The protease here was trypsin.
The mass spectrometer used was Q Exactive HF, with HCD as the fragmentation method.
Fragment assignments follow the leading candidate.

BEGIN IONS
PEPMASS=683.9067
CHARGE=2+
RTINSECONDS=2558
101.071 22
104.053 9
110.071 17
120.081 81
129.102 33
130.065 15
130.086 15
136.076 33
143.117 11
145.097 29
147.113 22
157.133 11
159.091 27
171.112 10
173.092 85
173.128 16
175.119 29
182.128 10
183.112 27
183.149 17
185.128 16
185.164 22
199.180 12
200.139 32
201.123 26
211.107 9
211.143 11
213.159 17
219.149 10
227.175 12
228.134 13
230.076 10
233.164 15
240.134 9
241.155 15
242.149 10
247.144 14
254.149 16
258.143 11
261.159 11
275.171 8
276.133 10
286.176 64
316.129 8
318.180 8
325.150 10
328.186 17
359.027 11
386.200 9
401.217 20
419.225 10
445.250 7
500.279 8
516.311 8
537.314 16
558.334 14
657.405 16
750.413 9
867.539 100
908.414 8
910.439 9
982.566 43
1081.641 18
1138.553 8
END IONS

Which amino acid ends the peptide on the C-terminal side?
Arginine, i.e. R.

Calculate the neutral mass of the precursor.
Take the m/z, subtract 1.00728, multiply what remains by 2, and you get 1365.799 Da.

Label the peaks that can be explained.
mz,ion
175.119,y1 +R
445.250,y4 +NVG
558.334,y5 +I
657.405,y6 +V
867.539,y8 +PI
982.566,y9 +D
1081.641,y10 +V
173.092,b2 +TA
286.176,b3 +L
145.097,a2
328.186,internal-LVD

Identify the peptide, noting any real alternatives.
TALVDPIVINVGR (prob. 99%)

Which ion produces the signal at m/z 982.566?
mz=982.566; ion=y9; description=the last 9 residues (DPIVINVGR), charge 1+

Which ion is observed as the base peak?
Assignment for m/z 867.539: y8, i.e. the last 8 residues (PIVINVGR), charge 1+.